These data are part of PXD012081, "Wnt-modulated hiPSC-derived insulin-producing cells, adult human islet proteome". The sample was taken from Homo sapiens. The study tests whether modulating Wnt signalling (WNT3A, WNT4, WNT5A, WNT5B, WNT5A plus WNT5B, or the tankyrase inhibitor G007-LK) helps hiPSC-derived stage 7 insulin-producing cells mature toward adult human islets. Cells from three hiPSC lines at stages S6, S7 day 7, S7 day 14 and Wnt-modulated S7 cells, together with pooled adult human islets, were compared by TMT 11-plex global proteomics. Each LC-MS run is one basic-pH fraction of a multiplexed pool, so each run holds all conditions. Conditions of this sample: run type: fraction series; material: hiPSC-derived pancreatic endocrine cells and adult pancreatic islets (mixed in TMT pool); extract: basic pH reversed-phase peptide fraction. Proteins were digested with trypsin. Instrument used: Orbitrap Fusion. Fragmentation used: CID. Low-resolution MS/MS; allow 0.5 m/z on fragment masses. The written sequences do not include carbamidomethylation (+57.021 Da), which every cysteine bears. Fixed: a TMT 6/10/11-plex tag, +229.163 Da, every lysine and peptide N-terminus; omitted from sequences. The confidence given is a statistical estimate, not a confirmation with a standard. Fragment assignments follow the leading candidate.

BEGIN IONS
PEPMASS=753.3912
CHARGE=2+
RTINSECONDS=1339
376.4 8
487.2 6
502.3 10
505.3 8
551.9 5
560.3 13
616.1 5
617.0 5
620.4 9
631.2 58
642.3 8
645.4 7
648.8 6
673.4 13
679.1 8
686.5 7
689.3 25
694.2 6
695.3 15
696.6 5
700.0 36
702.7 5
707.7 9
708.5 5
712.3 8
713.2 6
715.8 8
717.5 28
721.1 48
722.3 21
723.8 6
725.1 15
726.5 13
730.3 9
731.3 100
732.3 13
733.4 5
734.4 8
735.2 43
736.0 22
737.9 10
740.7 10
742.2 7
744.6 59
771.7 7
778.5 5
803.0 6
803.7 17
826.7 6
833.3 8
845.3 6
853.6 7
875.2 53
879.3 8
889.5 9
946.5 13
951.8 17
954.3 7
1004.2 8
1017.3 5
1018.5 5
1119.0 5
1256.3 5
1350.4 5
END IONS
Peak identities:
ion	m/z
y(4)+	502.3
y(5)+ +E	631.2
y(7)+ +SN[Deamidated]	833.3
y(8)+ +L	946.5
y(9)+ +A	1017.3
b(4)+	560.3
b(5)+ +L	673.4
b(7)+ +SN[Deamidated]	875.2
a(5)+	645.4
parent-H2O++	744.6
Leading candidate: ASTALSN[Deamidated]EQQAR (confidence 0.98)
PTMs: deamidation on N7; Calculated mass: 1504.7684 Da; Precursor error: -0.4 ppm; Bonds covered: 5 of 11; From protein: Nucleoprotein TPR (TPR, P12270); Protein's organism: Homo sapiens; Measured neutral mass: 1504.768 Da; Residues whose order the peaks leave open: A1-T3, S6-N7, Q9-R12